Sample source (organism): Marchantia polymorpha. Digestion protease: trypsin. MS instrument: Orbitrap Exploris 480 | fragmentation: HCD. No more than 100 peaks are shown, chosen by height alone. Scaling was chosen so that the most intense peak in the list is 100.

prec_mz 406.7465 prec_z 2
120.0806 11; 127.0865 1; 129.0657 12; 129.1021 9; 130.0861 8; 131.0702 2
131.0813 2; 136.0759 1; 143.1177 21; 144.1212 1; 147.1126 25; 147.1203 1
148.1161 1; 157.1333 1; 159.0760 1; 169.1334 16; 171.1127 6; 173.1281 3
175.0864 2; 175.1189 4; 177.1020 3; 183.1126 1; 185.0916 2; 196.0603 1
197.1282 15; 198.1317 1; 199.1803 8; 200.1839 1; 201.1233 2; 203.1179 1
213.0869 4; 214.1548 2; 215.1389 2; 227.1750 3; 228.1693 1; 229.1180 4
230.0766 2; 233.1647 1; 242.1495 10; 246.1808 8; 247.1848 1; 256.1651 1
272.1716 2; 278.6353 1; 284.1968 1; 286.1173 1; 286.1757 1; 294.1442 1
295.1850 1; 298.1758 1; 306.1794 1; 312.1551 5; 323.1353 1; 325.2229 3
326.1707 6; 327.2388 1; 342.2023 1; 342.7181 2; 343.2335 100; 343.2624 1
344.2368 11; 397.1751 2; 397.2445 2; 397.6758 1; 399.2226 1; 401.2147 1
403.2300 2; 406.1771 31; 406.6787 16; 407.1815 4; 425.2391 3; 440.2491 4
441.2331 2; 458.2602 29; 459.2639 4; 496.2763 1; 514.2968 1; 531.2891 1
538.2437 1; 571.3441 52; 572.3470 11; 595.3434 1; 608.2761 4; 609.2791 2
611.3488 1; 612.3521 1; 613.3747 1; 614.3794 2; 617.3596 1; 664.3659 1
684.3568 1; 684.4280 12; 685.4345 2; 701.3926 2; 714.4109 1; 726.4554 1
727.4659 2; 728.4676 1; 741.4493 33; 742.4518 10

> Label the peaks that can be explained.
147.1126 y1+
246.1808 y2+
343.2335 y3+
458.2602 y4+
571.3441 y5+
286.1757 y5++
684.4280 y6+
342.7181 y6++
741.4493 y7+
129.0657 b2+
242.1495 b3+
129.1021 y1-H2O+
130.0861 y1-NH3+
228.1693 y2-H2O+
325.2229 y3-H2O+
440.2491 y4-H2O+
441.2331 y4-NH3+
214.1548 a3+
143.1177 int(GI-CO)
169.1334 int(PV-CO)
171.1127 int(GI)
185.0916 int(DP-CO)
197.1282 int(PV)
199.1803 int(II-CO)
201.1233 int(ID-CO)
213.0869 int(DP)
227.1750 int(II)
229.1180 int(ID)
284.1968 int(GII)
312.1551 int(DPV)
326.1707 int(IDP)
342.2023 int(IID)
399.2226 int(GIID)
425.2391 int(IDPV)
144.1212 int(GI-CO) isotope
148.1161 y1+ isotope
198.1317 int(PV) isotope
200.1839 int(II-CO) isotope
247.1848 y2+ isotope
344.2368 y3+ isotope
459.2639 y4+ isotope
572.3470 y5+ isotope
685.4345 y6+ isotope
742.4518 y7+ isotope

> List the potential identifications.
{"AGIIDPVK": 0.99}

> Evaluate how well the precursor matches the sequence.
Calc. m/z 406.7475, error -2.3 ppm.

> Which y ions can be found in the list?
y1, y2, y3, y4, y5, y6 and y7.